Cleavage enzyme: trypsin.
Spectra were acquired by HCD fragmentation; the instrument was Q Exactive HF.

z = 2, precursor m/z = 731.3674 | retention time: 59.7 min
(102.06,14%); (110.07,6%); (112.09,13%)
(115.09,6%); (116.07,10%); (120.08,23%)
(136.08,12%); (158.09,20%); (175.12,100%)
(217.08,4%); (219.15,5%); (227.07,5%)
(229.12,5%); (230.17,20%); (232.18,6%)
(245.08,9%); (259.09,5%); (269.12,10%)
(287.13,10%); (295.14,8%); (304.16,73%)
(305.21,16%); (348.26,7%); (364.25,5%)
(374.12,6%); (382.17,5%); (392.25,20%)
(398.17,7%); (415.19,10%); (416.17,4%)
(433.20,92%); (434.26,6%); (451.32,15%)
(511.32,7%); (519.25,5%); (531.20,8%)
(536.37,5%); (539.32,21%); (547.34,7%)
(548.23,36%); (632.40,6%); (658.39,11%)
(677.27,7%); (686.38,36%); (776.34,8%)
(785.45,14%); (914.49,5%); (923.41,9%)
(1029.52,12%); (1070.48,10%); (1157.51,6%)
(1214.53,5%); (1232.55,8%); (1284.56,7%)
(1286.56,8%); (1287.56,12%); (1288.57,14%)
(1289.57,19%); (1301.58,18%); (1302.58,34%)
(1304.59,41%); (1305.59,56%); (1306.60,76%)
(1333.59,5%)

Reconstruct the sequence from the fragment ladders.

Neutral mass 1460.720 Da (precursor m/z 731.3674, 2+).

y ladder as read from the C-terminus, with water plus a proton (19.018) as the base:
y1 175.12: +156.10 = R
y2 304.16: +129.04 = E
y3 433.20: +129.04 = E
y4 548.23: +115.03 = D
y5 677.27: +129.04 = E
y6 776.34: +99.07 = V
y7 923.41: +147.07 = F
y8 1070.48: +147.07 = F
Spacing between the final y ion and MH+: 391.25 = S with the terminal +304.21

b ions in order from the N-terminus, measured from a proton (1.007):
b1 392.25: +391.24 = S with the terminal +304.21
b2 539.32: +147.07 = F
b3 686.38: +147.06 = F
b4 785.45: +99.07 = V
b5 914.49: +129.04 = E
b6 1029.52: +115.03 = D
From the end of the b ladder to the whole peptide (MH+, less water): 414.20 = a gap, not read here

Matched to [+304.2071]-SFFVEDEER, 1460.711 Da calc.

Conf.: 90%
Peaks accounted for:
E immonium	102.06
R-17 immonium	112.09
F immonium	120.08
y1-17	158.09
y1	175.12
internal ED-28	217.08
internal ED-18	227.07
internal VE	229.12
internal ED	245.08
internal EE	259.09
y2-17	287.13
internal FF	295.14
y2	304.16
whole tag	305.21
a1	364.25
internal EDE	374.12
b1	392.25
y3-18	415.19
y3-17	416.17
y3	433.20
a2	511.32
y4-17	531.20
b2	539.32
y4	548.23
a3	658.39
y5	677.27
b3	686.38
y6	776.34
b4	785.45
b5	914.49
y7	923.41
b6	1029.52
y8	1070.48